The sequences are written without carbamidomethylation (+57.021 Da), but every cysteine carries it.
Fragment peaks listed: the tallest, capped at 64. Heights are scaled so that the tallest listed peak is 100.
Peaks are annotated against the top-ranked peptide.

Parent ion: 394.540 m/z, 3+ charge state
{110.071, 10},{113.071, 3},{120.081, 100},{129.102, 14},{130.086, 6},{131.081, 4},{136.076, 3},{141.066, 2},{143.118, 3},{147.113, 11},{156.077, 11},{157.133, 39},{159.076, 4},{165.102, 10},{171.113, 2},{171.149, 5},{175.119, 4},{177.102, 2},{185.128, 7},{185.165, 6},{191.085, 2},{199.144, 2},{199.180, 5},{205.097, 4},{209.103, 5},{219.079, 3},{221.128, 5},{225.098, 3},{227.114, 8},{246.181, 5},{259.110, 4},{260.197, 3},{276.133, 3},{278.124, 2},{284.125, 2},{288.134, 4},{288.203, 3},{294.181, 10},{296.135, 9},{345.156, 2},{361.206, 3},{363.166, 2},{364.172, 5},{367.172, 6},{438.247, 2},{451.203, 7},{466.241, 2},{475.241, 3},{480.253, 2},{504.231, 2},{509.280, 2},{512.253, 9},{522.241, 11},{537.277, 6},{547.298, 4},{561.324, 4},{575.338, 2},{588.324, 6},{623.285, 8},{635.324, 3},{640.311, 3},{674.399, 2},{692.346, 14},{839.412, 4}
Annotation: 110.071 Imm-H; 120.081 Imm-F; 131.081 int(GT-CO); 141.066 int(GT-H2O); 143.118 int(LG-CO); 156.077 y1; 157.133 a2; 159.076 int(GT); 171.113 int(LG); 177.102 int(FG-CO); 185.128 b2; 205.097 int(FG); 209.103 y2-H2O; 225.098 int(SH); 227.114 y2; 278.124 int(ASH-H2O); 296.135 int(ASH); 363.166 int(GTFG); 364.172 y3; 367.172 int(ASHA); 451.203 y4; 504.231 y5-H2O; 522.241 y5; 635.324 y6; 692.346 y7; 839.412 y8
ID: ALGTFGLASHAH (prob. 0.99)
Modifications: none
Share of listed intensity explained: 61%
Bond coverage: 9 of 11
Termini: one end was not made by the enzyme

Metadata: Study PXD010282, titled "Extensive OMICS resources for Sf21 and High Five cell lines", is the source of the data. The study covers Spodoptera frugiperda and Trichoplusia ni. Sample conditions: strain: Sf21; material: cells; extract: tryptic peptides, high pH reversed-phase prefractionated; method: MaxQuant Andromeda peak list, HCD FTMS. Proteolysis was carried out with trypsin. Fragment peaks have been charge-reduced to 1+ wherever their charge could be determined.